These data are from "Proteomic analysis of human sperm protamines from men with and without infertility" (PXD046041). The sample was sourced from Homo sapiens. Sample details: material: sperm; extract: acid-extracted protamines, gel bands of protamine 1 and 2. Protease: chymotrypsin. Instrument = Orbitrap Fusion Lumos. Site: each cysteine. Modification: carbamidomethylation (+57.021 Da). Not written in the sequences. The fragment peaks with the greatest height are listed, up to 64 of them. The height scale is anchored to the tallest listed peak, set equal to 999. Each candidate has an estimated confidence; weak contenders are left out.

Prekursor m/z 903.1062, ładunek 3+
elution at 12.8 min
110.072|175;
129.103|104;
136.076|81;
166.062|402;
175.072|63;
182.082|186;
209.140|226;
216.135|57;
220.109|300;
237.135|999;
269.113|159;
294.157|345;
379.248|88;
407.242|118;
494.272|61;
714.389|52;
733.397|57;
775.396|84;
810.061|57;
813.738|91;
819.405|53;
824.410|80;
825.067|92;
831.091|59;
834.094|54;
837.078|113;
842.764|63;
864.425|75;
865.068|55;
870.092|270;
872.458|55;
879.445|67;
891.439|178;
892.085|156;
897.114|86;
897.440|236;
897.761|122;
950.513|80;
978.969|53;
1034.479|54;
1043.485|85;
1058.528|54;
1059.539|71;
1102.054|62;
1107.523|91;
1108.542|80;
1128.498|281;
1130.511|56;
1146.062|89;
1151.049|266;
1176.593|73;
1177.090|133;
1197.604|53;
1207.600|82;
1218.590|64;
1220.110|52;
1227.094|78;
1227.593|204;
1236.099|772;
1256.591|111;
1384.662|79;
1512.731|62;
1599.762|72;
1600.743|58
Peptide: VHGLSKEQASASGAQKGRTQ[+0.9840]GGSQSSY
Probability correct: 0.55
Other contenders: VHGLSKEQASASGAQKGRTQGGSQ[+0.9840]SSY (0.40)
Protein match: Semenogelin-2 (SEMG2, Q02383) | Residues: 168-194 | Protein's organism: Homo sapiens | Observed mass: 2706.297 Da
Identified fragments, taking the likeliest candidate: 110.07 = immonium H, 136.08 = immonium Y, 175.07 = internal SS, 182.08 = y1, 209.14 = a2, 216.14 = internal SK, 237.14 = b2, 269.11 = y2, 294.16 = b3, 379.25 = a4, 407.24 = b4, 494.27 = b5, 733.40 = b7-H2O, 870.09 = y26+++, 897.11 = parent-H2O+++, 897.44 = parent-NH3+++, 950.51 = b9, 978.97 = y20++, 1034.48 = y21-H2O++, 1043.49 = y21++, 1107.52 = y22++, 1128.50 = y11, 1151.05 = y23++, 1176.59 = b24++, 1177.09 = b24++ isotope, 1207.60 = y24++, 1220.11 = b25++, 1227.09 = y25-H2O++, 1227.59 = y25-NH3++, 1236.10 = y25++, 1256.59 = y12, 1384.66 = y13, 1512.73 = y15, 1599.76 = y16